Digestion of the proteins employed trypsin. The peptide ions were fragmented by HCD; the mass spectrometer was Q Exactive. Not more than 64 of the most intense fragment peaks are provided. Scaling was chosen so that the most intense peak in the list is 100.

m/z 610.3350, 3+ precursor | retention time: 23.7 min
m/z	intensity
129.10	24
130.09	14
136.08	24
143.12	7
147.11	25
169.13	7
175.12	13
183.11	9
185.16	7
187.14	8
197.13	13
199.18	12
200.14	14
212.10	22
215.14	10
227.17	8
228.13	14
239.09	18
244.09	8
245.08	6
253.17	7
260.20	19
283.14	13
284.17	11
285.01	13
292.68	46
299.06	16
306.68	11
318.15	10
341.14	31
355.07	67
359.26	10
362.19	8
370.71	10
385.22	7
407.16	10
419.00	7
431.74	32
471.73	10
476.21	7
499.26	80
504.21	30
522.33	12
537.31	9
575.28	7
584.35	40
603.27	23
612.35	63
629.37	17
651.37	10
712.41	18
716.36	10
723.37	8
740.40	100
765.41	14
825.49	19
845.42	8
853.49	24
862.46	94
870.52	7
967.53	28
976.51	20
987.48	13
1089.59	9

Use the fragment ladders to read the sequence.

At charge 3+, a precursor m/z of 610.3350 gives a neutral mass of 1827.983 Da.

Here is the y series, read from the C-terminus and starting from water plus a proton (19.018):
y1 147.11: +128.09 = K
y2 260.20: +113.09 = L/I
y3 359.26: +99.06 = V
y4 522.33: +163.07 = Y
y5 651.37: +129.04 = E
y6 765.41: +114.04 = N
y7 862.46: +97.05 = P
y8 976.51: +114.05 = N
y9 1089.59: +113.08 = L/I
Taking the last y ion from MH+ leaves 739.40 = a gap, left open

b series, read from the N-terminus, beginning at a proton (1.007):
b(n) 385.22: +384.21 = a gap, left open
b(n) 499.26: +114.04 = N
b(n) 612.35: +113.09 = L/I
b(n) 740.40: +128.05 = Q
b(n) 853.49: +113.09 = L/I
b(n) 967.53: +114.04 = N

From these steps alone: [384.21 Da]NLQLNPNEYVLK. Read L as L or I.

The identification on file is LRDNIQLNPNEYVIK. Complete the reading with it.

384.21 Da is LRD, whose residues add up to 384.212.
Whole peptide: calculated 1827.984 Da, measured 1827.983.

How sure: 99%
Matched peaks: b6 at 740.40, y7 at 862.46, b4 at 499.26, b5 at 612.35, a5 at 584.35, y7++ at 431.74, PNE internal at 341.14, PNEY internal at 504.21, b8 at 967.53, y1 at 147.11, imm(Y) at 136.08, b7 at 853.49, y1-H2O at 129.10, PNEYV internal at 603.27, NP internal at 212.10, y8 at 976.51, a7 at 825.49, y2 at 260.20, a6 at 712.41, NI internal at 228.13, NI-CO internal at 200.14, y6 at 765.41, y1-NH3 at 130.09, y4 at 522.33, b5++ at 306.68, NEY internal at 407.16, y3 at 359.26, PNEYVI internal at 716.36, b6++ at 370.71, y5 at 651.37, y9 at 1089.59, b6-NH3++ at 362.19, NE internal at 244.09, b6-NH3 at 723.37, b2-NH3 at 253.17, b3 at 385.22